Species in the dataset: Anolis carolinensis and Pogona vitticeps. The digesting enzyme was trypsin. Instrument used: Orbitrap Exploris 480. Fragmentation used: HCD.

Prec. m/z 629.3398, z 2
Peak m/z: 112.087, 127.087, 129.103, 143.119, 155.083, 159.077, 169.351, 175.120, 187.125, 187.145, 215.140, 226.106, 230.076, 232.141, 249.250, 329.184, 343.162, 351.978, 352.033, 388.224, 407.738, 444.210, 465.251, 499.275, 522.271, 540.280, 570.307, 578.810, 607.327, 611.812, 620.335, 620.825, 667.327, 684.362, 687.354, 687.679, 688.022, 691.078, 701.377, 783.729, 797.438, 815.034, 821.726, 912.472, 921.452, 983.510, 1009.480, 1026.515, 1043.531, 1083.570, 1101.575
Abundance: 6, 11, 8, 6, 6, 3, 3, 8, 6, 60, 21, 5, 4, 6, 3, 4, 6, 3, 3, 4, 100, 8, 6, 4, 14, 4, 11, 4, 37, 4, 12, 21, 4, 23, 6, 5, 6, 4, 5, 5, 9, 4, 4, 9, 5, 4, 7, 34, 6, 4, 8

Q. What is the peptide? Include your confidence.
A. TINDLNAQRGR (confidence 0.99)

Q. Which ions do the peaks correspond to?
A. y1 at 175.120 | y2 at 232.141 | y6 at 701.377 | y7++ at 407.738 | y8++ at 465.251 | y9 at 1043.531 | y9++ at 522.271 | y10++ at 578.810 | b2 at 215.140 | b3 at 329.184 | b4 at 444.210 | b10 at 1083.570 | y4-NH3 at 499.275 | y5-NH3 at 570.307 | y6-NH3 at 684.362 | y7-NH3 at 797.438 | y8-NH3 at 912.472 | a2 at 187.145 | p-H2O++ at 620.335 | p-NH3++ at 620.825 | internal ND at 230.076 | internal IND at 343.162 | immonium R-NH3 at 112.087

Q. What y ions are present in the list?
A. y1, y2, y6, y7, y8, y9 and y10.